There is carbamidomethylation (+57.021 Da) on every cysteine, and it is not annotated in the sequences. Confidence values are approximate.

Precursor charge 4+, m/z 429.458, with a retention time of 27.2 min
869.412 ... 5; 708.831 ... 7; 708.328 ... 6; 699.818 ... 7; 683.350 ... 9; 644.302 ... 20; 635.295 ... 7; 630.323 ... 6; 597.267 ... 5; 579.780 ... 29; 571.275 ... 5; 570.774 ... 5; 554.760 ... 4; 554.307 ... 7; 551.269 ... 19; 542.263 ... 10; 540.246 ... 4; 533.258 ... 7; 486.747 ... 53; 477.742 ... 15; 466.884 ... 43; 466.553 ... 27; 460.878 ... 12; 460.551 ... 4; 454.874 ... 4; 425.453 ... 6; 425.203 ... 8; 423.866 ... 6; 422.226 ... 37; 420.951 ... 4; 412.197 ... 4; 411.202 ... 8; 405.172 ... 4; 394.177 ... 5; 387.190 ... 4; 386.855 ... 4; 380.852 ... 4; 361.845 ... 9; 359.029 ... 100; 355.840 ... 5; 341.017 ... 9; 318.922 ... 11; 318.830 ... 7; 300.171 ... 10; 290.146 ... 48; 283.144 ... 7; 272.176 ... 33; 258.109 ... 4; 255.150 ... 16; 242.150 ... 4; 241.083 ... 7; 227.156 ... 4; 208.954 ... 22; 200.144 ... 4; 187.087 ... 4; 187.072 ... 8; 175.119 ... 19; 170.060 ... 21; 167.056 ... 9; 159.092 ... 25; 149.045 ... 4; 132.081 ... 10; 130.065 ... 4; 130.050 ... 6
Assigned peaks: 175.119 y1; 290.146 y2; 405.172 y3; 630.323 y5; 422.226 y7^2; 486.747 y8^2; 551.269 y9^2; 579.780 y10^2; 386.855 y10^3; 644.302 y11^2; 708.328 y12^2; 300.171 b2; 477.742 y8-18^2; 542.263 y9-18^2; 570.774 y10-18^2; 635.295 y11-18^2; 699.818 y12-17^2; 411.202 b3-17; 540.246 b4-17; 597.267 b5-17; 272.176 a2; 425.203 precursor-17^4; 187.072 internal EG; 242.150 internal IQ; 258.109 internal QE; 159.092 imm(W); 387.190 y10^3 iso1; 425.453 precursor-17^4 iso1; 571.275 y10-18^2 iso1; 708.831 y12^2 iso1
Sequence: WIQEGEEGRPKDDR
Reliability: 99%
Other contenders: -
Chemical formula: C72H111N23O26 | Calculated monoisotopic mass: 1713.8071 Da | Cleavages seen: 10 of 13 | Protein: Urokinase plasminogen activator surface receptor (PLAUR, Q03405) | Residues: 151-164 | Species: Homo sapiens

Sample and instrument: This one is from Homo sapiens. Fragmentation = HCD.